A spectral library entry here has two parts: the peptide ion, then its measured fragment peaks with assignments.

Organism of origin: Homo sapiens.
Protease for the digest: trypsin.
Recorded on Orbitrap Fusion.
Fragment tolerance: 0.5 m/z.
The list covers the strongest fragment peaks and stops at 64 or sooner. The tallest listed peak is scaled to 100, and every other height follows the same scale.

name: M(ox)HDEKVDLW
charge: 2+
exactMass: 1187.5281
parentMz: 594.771
• 129.17 22
• 130.05 6
• 131.22 7
• 159.08 16 (Imm-W)
• 166.09 8
• 169.06 9
• 187.99 100
• 189.01 9
• 193.22 11
• 194.21 6
• 197.24 6
• 198.21 7
• 201.16 21
• 204.08 8
• 205.08 47 (y1)
• 221.20 44
• 222.09 10
• 240.06 13
• 258.18 7
• 267.43 6
• 285.10 26 (b2)
• 318.22 20 (y2)
• 320.25 9
• 322.48 15
• 329.19 11
• 335.94 13
• 373.30 11
• 400.17 14 (b3)
• 405.28 18
• 410.22 14
• 436.35 29
• 446.73 12
• 448.09 16
• 465.26 12
• 478.93 23
• 492.77 10
• 512.58 12
• 521.39 19 (y8^2)
• 529.17 16 (b4)
• 540.48 10
• 554.65 11
• 562.87 12
• 587.27 13
• 644.38 29
• 657.37 7 (b5)
• 658.36 7
• 660.59 6
• 674.35 11
• 692.38 10
• 700.47 9
• 724.39 8
• 728.25 9
• 738.30 11 (b6-18)
• 756.39 8 (b6)
• 789.43 13 (y6)
• 807.42 25
• 808.41 11
• 809.49 9
• 837.33 7
• 871.47 22 (b7)
• 872.39 8 (b7 M+1)
• 886.49 6 (y7-18)
• 904.50 11 (y7)
• 905.59 9
Confidence in the match: very strong